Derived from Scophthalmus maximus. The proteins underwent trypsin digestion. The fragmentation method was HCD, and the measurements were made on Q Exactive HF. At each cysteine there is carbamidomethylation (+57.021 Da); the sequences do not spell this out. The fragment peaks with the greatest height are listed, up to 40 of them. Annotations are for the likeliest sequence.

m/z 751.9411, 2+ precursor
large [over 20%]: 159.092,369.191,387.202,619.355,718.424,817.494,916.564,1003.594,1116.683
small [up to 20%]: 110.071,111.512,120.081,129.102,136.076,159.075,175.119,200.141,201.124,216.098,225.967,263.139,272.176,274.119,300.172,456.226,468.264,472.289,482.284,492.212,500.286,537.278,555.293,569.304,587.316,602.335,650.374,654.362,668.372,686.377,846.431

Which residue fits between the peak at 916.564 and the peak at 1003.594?
The step is 87.030; serine (S) has residue mass 87.032 and matches it.

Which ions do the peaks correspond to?
- immonium F, 120.081
- immonium W, 159.092
- y1+, 175.119
- b2+, 201.124
- WL-CO internal, 272.176
- SW internal, 274.119
- WL internal, 300.172
- b3-H2O+, 369.191
- b3+, 387.202
- a4+, 472.289
- b4+, 500.286
- b5-H2O+, 569.304
- b5+, 587.316
- y5-NH3+, 602.335
- y5+, 619.355
- b6-H2O+, 668.372
- y6+, 718.424
- y7+, 817.494
- y8+, 916.564
- y9+, 1003.594
- y10+, 1116.683

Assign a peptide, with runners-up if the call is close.
  LSWLSVVVPSFLR, firm